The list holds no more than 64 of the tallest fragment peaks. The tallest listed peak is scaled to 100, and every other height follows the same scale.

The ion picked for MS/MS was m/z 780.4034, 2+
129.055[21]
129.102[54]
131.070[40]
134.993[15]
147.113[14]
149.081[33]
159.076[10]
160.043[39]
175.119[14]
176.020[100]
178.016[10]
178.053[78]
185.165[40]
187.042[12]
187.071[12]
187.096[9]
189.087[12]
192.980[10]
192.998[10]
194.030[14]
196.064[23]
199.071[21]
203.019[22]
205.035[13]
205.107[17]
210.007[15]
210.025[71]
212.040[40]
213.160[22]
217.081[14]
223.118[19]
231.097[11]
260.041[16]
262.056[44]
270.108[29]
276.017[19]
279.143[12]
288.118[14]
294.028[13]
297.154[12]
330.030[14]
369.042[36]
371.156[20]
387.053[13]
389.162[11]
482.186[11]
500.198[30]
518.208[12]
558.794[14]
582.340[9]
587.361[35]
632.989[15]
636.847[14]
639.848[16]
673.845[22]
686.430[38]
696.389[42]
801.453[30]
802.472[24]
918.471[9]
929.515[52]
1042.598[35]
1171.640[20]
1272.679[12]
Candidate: DTATEIQDVGVQRK (0.99)
Modifications: none
Formula: C64H110N20O25
Matched intensity: 31%
Taxon: Mus musculus
Order not fixed by the main ion series: D1-T2, G10-R13
Labelled peaks: y1+ 147.113, y5+ 587.361, y6+ 686.430, y7+ 801.453, y8+ 929.515, y9+ 1042.598, y10+ 1171.640, y11+ 1272.679, y11++ 636.847, b2+ 217.081, b3+ 288.118, b4+ 389.162, b5+ 518.208, y1-H2O+ 129.102, b2-H2O+ 199.071, b3-H2O+ 270.108, b4-H2O+ 371.156, b5-H2O+ 500.198, a2+ 189.087

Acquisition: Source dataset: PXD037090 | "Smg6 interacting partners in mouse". The origin of the sample is Mus musculus. Adult mouse testis lysate in nondenaturing buffer; IP with anti-SMG6, anti-SMG7 or rabbit IgG on Dynabeads Protein G; washed; nanoLC (C18, 30 min gradient) Orbitrap MS with HCD data-dependent acquisition. Conditions of this sample: material: testis lysate; treatment: immunoprecipitation with anti-SMG7. Digestion was done with trypsin. Instrument: LTQ Orbitrap Elite; fragmentation: HCD.